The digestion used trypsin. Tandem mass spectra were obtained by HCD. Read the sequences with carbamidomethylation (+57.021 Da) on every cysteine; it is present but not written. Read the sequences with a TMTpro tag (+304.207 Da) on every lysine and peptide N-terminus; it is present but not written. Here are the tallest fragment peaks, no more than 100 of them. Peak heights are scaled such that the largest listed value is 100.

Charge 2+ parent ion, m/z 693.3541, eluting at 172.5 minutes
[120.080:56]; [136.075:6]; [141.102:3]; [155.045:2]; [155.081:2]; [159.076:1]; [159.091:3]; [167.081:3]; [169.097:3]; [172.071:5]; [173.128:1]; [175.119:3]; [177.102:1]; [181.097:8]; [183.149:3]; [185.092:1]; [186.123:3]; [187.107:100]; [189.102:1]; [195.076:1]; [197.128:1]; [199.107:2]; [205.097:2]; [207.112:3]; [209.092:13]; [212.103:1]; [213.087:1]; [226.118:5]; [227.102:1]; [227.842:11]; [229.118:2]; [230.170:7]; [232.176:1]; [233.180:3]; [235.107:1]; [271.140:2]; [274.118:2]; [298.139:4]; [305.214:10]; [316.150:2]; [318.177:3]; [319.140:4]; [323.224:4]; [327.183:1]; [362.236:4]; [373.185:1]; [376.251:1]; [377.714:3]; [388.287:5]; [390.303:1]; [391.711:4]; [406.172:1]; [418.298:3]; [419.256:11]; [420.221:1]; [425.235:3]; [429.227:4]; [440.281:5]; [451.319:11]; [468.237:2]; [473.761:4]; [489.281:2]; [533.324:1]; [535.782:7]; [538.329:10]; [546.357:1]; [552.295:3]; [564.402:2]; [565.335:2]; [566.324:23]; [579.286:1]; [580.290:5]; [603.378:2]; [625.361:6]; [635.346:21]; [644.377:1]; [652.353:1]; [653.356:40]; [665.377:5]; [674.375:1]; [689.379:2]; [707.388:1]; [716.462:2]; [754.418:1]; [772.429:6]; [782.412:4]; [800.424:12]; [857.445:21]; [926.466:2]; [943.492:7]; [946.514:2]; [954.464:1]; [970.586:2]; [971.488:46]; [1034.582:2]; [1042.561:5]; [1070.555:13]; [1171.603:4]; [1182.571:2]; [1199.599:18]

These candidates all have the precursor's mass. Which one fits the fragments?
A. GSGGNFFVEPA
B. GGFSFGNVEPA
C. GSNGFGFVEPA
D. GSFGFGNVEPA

B, GGFSFGNVEPA.

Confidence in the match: near certain
Assigned peaks: imm F (120.080), y2-H2O (169.097), int(GN) (172.071), int(GF-CO) (177.102), y2 (187.107), int(EP-CO) (199.107), int(GF) (205.097), int(FS-CO) (207.112), int(EP-H2O) (209.092), int(EP) (227.102), int(VE) (229.118), int(FS) (235.107), int(GNV) (271.140), y3-H2O (298.139), intact tag (305.214), y3 (316.150), int(FGN) (319.140), b1 (362.236), int(SFGN) (406.172), b2 (419.256), a3 (538.329), b3 (566.324), a4 (625.361), b4-H2O (635.346), b4 (653.356), a5 (772.429), b5-H2O (782.412), b5 (800.424), b6 (857.445), a7 (943.492), b7-NH3 (954.464), b7 (971.488), a8 (1042.561), b8 (1070.555), a9 (1171.603), b9-NH3 (1182.571), b9 (1199.599)